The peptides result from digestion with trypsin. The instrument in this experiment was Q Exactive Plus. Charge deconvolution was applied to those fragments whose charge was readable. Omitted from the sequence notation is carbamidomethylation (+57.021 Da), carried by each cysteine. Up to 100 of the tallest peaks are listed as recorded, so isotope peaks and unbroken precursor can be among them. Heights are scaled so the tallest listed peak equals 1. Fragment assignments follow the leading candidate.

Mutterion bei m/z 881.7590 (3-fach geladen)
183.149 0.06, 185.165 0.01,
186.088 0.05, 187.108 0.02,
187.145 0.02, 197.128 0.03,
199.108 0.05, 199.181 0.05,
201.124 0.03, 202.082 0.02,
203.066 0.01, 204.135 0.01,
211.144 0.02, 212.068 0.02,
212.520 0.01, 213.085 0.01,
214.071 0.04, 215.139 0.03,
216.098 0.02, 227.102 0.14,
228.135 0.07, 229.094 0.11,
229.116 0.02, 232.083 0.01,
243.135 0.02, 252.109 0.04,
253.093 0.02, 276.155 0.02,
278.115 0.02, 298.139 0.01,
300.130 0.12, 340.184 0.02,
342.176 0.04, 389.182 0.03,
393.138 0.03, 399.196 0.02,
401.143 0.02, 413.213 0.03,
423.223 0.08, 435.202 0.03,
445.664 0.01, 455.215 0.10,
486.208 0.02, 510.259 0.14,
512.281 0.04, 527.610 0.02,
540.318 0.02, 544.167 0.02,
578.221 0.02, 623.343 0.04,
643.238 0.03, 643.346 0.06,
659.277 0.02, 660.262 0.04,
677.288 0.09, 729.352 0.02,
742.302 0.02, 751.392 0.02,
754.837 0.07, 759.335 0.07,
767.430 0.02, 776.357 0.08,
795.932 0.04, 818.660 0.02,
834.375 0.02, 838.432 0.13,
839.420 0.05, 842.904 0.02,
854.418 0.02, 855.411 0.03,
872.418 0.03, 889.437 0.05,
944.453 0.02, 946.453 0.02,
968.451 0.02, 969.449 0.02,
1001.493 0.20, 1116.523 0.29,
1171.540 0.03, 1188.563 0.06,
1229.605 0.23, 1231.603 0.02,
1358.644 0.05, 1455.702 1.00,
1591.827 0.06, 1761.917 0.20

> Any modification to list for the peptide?
Modifications to report: none.

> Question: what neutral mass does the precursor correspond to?
Neutral mass = 3 × (m/z − 1.00728) = 2642.255 Da.

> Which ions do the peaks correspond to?
y2 at 276.155; y3 at 423.223; y4 at 510.259; y5 at 623.343; y6 at 751.392; y7 at 838.432; y8 at 1001.493; y9 at 1116.523; y10 at 1229.605; y11 at 1358.644; y12 at 1455.702; b2 at 186.088; b3 at 300.130; b5 at 578.221; b6 at 677.288; b7 at 776.357; b8 at 889.437; b11 at 1188.563; b6-18 at 659.277; b6-17 at 660.262; b7-17 at 759.335; b8-17 at 872.418; b11-17 at 1171.540; internal-PE-28 at 199.108; internal-IS at 201.124; internal-EI-28 at 215.139; internal-SQ at 216.098; internal-PE at 227.102; internal-IN at 228.135; internal-NN at 229.094; internal-EI at 243.135; internal-NY at 278.115; internal-APE at 298.139; internal-PEI at 340.184; internal-INN at 342.176; internal-NYD at 393.138; internal-INNA at 413.213; internal-PEID at 455.215

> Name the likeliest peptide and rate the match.
1) ANNYDVVINNAPEIDYSQISFEK: confident

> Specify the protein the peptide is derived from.
MG2 domain-containing protein (Fjoh_1434, A5FK07), residues 305 to 327.

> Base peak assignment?
m/z 1455.702 is y12: the last 12 residues (PEIDYSQISFEK), charge 1+.